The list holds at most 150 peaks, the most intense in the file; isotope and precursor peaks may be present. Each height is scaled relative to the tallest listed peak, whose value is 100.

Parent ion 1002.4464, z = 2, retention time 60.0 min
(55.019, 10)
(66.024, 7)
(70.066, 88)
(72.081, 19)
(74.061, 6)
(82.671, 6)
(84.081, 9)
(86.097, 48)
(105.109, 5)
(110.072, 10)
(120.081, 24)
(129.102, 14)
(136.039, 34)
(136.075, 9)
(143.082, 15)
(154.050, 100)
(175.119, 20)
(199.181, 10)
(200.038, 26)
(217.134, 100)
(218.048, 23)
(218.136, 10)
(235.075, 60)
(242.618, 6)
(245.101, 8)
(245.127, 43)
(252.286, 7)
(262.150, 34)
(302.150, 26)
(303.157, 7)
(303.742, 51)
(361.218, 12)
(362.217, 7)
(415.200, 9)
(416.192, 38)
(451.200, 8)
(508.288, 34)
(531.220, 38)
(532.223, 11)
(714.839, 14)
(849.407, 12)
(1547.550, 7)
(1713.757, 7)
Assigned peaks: 175.119 is y1, 262.150 is y2, 361.218 is y3, 508.288 is y4, 849.407 is y7, 235.075 is b2, 245.127 is y2-NH3, 302.150 is internal PFG, 416.192 is internal PFGN, 531.220 is internal PFGND, 70.066 is immonium P, 72.081 is immonium V, 120.081 is immonium F, 532.223 is internal PFGND M+1
Hits: {"SM[Oxidation]PFGNDGVFSPEDFVSR": "very likely"}
Molecular formula: C88H126N22O30S
Precursor mass error: +2.6 ppm
Matched intensity: 44%
Backbone bonds with an ion: 6 of 17
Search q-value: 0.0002
Residues whose order the peaks leave open: S1-M2, P3-S11, P12-D14

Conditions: organism=Fructobacillus tropaeoli. The study examines how the lactic acid bacterium Fructobacillus tropaeoli CRL 2034 makes selenoproteins. Cells were grown with 0 or 5 ppm selenium, and their cell-free extracts were separated by size-exclusion chromatography with selenium detection by ICP-MS. The main selenium peak was then digested and analysed by shotgun proteomics. Sample details: strain: CRL 2034; material: cell-free extract; medium: MRSf; time: 24 h growth; extract: size-exclusion chromatography selenium peak fraction, trypsin digest. Protein cleavage by trypsin. Which instrument and fragmentation? Q Exactive HF and HCD.